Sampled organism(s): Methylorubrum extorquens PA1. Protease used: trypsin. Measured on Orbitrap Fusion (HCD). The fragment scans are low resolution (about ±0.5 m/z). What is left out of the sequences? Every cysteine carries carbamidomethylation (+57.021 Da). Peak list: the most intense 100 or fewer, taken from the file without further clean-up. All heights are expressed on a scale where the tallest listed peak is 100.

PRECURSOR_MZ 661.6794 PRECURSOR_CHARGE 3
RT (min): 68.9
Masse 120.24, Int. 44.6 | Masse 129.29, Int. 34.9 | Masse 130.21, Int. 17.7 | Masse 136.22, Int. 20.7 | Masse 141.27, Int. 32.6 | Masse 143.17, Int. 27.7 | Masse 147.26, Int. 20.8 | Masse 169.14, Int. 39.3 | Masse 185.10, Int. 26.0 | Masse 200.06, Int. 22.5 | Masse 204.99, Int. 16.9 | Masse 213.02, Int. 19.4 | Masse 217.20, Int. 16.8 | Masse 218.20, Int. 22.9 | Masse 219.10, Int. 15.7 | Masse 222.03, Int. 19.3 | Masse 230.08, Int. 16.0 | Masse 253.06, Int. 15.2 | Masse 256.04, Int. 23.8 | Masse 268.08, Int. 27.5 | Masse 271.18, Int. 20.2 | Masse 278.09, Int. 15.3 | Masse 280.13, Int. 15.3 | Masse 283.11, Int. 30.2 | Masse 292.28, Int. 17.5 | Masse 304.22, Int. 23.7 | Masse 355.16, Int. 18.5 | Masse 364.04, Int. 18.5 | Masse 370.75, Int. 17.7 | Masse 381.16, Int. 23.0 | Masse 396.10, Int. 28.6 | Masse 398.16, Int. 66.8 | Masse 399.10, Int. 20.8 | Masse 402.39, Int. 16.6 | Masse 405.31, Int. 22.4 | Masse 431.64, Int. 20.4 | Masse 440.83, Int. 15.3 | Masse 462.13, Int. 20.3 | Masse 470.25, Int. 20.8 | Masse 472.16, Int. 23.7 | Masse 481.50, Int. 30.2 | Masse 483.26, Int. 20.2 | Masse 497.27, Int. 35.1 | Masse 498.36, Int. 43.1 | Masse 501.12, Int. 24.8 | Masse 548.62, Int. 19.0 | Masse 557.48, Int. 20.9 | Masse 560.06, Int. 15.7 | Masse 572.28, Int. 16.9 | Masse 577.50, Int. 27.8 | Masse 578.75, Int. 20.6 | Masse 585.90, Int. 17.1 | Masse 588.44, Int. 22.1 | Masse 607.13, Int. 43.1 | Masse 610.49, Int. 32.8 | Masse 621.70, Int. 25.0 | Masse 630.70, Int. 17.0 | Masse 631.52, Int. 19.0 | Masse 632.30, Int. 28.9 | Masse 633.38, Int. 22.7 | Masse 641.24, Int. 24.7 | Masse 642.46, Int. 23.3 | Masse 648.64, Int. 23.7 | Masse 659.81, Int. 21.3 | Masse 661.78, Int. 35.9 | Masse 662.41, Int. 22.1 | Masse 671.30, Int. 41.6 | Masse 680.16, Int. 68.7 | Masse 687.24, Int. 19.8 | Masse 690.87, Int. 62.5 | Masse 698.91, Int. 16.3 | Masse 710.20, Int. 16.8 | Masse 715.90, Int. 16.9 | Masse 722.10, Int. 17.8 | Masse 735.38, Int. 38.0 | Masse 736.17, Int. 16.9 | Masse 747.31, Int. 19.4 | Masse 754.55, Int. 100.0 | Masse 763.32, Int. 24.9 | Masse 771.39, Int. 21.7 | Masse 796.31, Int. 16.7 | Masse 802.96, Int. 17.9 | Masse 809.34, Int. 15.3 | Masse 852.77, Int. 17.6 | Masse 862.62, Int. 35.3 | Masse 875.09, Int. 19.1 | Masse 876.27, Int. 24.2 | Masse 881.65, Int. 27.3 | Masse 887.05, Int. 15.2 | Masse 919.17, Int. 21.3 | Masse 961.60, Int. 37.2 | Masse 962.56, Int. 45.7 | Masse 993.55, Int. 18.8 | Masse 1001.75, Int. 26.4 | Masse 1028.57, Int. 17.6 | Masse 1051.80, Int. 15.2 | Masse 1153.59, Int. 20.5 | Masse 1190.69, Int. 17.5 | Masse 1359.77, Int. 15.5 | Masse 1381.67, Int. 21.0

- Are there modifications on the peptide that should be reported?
  No.

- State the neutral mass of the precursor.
  (m/z − 1.00728) × 3 = 1982.016 Da.

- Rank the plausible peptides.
  #1 AASPAVQPANDPTDFVALAK [99%]

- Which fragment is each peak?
  y1+ at 147.26; y2+ at 218.20; y4+ at 402.39; y7+ at 763.32; y9+ at 961.60; y9++ at 481.50; y11+ at 1190.69; y12++ at 631.52; y13++ at 680.16; b2+ at 143.17; b3+ at 230.08; b5+ at 398.16; b6+ at 497.27; b19++ at 919.17; imm F at 120.24; b5+ isotope at 399.10

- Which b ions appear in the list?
  b2, b3, b5, b6 and b19.